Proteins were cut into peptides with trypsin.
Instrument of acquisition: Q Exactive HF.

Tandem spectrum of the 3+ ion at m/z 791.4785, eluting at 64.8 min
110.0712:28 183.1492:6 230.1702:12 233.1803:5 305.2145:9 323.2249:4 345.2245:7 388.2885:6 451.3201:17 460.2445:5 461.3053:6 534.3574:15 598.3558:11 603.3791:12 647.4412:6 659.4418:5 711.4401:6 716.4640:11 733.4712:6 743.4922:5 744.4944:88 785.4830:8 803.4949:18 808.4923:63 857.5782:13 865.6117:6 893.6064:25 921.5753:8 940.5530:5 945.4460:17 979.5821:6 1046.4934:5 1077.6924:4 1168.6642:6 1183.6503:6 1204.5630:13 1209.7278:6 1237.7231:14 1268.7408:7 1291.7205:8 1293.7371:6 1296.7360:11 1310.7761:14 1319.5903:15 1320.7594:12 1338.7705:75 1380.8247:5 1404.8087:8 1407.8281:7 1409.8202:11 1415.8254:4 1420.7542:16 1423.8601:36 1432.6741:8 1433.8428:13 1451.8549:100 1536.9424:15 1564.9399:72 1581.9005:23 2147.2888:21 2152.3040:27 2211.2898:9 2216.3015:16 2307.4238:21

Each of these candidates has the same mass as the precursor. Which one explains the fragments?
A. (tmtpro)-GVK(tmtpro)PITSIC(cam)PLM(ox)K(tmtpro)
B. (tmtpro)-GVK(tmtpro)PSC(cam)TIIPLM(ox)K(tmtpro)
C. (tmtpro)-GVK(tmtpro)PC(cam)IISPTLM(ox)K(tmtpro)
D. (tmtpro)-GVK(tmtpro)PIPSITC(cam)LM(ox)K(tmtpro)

B ((tmtpro)-GVK(tmtpro)PSC(cam)TIIPLM(ox)K(tmtpro)).

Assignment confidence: confident
Peaks accounted for: b_8 1451.8549, y_4-64 744.4944, b_7 1338.7705, b_9 1564.9399, y_4 808.4923, a_8 1423.8601, b_3 893.6064, y_1 451.3201, y_2-64 534.3574, a_9 1536.9424, a_7 1310.7761, b_6 1237.7231, b_8-18 1433.8428, y_5-64 857.5782, b_7-18 1320.7594, y_2 598.3558, tag ion 305.2145, precursor-18(3+) 785.4830, y_5 921.5753, y_3 711.4401, a_3 865.6117, y_3-64 647.4412, a_6 1209.7278, b_2 461.3053, y_10-64 1415.8254, b_5 1077.6924
Probable co-eluting peptide: (tmtpro)-NALISHLDGTTPVC(cam)EDIGR/3 at m/z 791.41, with y_3 345.2245, b_3 603.3791, b_4 716.4640, b_5 803.4949, b_6 940.5530, y_8 945.4460, y_9 1046.4934, b_8 1168.6642, y_11 1204.5630, y_12 1319.5903, y_13 1432.6741